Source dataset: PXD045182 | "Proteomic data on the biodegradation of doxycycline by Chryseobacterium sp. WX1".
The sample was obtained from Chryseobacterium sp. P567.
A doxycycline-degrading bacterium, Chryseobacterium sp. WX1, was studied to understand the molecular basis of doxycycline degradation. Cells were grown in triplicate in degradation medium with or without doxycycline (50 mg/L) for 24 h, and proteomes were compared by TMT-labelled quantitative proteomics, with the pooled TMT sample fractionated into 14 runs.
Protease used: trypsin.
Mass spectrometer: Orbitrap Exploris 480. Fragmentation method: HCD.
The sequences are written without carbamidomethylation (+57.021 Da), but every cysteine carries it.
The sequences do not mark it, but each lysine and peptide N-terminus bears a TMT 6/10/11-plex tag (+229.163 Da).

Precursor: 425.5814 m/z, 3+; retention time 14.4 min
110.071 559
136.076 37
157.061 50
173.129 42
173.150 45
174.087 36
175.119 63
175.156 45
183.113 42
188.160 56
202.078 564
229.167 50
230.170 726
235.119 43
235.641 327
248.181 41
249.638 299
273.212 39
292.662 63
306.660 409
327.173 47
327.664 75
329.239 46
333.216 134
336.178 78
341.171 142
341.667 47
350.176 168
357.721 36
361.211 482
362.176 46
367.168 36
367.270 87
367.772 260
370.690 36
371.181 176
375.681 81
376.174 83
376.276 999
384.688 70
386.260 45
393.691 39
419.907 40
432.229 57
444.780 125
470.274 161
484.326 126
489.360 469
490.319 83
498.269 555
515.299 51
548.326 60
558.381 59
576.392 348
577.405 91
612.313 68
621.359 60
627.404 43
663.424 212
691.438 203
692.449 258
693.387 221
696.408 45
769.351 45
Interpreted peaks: y1+ 376.276; y2+ 489.360; y3+ 576.392; y4+ 663.424; b1+ 361.211; b2+ 498.269; b2++ 249.638; b3+ 612.313; b3++ 306.660; b4++ 350.176; b5++ 393.691; y3-H2O+ 558.381; b4-H2O++ 341.171; b4-NH3++ 341.667; b5-NH3+ 769.351; b5-H2O++ 384.688; a1+ 333.216; a2+ 470.274; prec-NH3+++ 419.907; immonium H 110.071; cleaved tag 230.170
Candidate peptides:
1) MHNSSLK | 99%
Modifications: only the fixed ones; Chemical formula: C49[13C]8H97N13[15N]2O15S; Calculated mass: 1273.7218 Da; Error: +0.4 ppm; Matched intensity: 60%; Cleavages seen: 6 of 6; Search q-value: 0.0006; Precursor neutral mass: 1273.722 Da